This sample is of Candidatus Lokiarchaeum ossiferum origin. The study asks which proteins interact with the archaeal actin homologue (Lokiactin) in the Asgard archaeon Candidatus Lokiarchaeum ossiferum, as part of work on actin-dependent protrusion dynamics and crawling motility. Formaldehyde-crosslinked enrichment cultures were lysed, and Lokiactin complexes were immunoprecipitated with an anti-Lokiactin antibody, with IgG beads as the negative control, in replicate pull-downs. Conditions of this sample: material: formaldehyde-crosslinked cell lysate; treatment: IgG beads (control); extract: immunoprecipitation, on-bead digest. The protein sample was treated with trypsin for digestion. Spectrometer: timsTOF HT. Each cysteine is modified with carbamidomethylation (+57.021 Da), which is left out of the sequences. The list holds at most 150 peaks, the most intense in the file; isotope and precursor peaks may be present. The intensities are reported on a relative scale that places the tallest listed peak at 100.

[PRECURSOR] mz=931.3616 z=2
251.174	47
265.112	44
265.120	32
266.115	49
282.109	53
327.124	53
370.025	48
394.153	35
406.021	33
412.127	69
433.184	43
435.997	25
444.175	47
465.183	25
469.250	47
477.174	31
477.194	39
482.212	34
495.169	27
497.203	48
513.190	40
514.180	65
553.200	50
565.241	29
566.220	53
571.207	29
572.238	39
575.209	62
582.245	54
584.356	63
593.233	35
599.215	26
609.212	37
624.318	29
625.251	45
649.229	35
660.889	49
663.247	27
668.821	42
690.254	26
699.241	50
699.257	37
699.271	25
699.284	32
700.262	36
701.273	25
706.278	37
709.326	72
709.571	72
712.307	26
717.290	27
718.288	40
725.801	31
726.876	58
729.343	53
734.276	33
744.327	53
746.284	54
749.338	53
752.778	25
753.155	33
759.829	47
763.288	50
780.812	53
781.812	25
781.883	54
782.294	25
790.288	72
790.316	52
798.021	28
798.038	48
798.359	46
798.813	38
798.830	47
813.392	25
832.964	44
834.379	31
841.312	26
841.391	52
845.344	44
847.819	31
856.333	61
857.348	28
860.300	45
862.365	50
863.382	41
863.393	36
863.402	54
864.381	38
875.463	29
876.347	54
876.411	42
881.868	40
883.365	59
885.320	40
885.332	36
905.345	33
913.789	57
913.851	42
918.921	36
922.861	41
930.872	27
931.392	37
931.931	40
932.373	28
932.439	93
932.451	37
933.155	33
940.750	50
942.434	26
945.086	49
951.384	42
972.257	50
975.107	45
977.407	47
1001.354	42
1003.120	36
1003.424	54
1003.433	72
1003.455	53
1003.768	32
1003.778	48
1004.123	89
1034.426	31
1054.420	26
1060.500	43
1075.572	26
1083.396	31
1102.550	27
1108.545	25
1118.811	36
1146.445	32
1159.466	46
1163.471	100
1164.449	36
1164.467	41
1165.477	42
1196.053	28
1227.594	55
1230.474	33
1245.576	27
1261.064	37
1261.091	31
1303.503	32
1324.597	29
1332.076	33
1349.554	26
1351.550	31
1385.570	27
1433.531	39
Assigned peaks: [(412.127, "y3"), (513.190, "y4"), (699.257, "y5"), (885.332, "y7"), (706.278, "b6"), (763.288, "b7"), (862.365, "b8"), (977.407, "b9"), (1034.426, "b10"), (1163.471, "b11"), (1349.554, "b12"), (495.169, "y4-H2O"), (575.209, "b5-NH3"), (746.284, "b7-NH3"), (845.344, "b8-NH3"), (1146.445, "b11-NH3"), (1433.531, "b13-NH3"), (922.861, "precursor-NH3^2"), (1164.467, "b11 M+1"), (1165.477, "b11 M+2")]
Possible identities:
* QYANDNGVDGEWTYDD - 55%